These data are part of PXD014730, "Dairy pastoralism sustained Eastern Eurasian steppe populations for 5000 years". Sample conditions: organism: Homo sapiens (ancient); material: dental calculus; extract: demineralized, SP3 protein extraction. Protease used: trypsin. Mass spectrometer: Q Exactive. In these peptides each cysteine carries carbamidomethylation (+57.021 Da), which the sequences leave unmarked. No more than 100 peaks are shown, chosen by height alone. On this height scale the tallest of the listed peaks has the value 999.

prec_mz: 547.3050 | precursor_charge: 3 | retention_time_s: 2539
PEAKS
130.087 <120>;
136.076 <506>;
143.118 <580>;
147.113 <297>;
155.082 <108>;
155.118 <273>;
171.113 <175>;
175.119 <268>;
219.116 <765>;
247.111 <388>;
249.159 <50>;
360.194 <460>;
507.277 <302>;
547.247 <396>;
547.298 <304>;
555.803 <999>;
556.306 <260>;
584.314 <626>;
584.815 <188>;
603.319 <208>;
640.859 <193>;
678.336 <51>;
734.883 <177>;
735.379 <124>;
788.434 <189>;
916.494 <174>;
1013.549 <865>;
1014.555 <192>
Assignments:
- internal-LG-CO, 143.118
- internal-GP, 155.082
- internal-LG, 171.113
- y1, 175.119
- a2, 219.116
- b2, 247.111
- b3, 360.194
- y11^2, 507.277
- y12^2, 555.803
- y12^2+i, 556.306
- y13^2, 584.314
- y13^2+i, 584.815
- y6, 603.319
- y14^2, 640.859
- y8, 788.434
- y10, 916.494
- y11, 1013.549
- y11+i, 1014.555
Peptide call: M[Oxidation]VLLGPPGAGKGTQAAR (confidence 0.99)
PTMs: oxidation on M1 | Elemental formula: C70H122N22O21S | Theoretical neutral mass: 1638.8876 Da | Precursor mass error: +3.4 ppm | Matched intensity: 75% | Backbone bonds with an ion: 9 of 16 | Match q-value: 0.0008 | Neutral mass: 1638.893 Da | Order not fixed by the main ion series: M1-V2, G8-A9, G10-K11, G12-A16